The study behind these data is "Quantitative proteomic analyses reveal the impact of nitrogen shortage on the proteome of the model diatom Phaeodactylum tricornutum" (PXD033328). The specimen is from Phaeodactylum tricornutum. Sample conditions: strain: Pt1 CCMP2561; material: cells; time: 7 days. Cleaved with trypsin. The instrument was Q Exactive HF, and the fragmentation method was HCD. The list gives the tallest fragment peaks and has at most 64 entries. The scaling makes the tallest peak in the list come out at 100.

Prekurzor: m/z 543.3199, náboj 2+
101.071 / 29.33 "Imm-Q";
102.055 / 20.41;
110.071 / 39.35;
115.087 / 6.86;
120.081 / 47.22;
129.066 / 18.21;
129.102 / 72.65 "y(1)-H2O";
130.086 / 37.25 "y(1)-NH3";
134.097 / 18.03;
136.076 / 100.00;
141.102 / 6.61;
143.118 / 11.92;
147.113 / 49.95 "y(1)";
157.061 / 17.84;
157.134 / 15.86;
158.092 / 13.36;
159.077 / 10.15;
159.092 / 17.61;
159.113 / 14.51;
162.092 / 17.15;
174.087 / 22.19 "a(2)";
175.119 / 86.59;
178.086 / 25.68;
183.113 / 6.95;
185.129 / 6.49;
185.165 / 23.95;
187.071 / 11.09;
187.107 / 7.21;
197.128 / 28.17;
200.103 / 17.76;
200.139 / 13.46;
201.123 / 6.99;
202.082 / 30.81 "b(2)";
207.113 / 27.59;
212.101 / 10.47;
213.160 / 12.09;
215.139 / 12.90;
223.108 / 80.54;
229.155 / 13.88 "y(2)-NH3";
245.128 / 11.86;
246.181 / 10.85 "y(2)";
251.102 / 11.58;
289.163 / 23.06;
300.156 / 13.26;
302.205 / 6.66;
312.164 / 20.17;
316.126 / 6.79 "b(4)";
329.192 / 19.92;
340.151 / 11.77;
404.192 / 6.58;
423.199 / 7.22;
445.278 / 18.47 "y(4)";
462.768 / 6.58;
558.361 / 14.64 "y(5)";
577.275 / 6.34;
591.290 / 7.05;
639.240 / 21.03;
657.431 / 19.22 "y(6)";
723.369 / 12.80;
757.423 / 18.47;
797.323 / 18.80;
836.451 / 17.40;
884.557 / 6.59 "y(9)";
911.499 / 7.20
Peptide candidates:
1) NSGGIVIAQVK | 99%
Elemental formula: C47H84N14O15; Monoisotopic mass: 1084.6241 Da; Backbone bonds with an ion: 7 of 10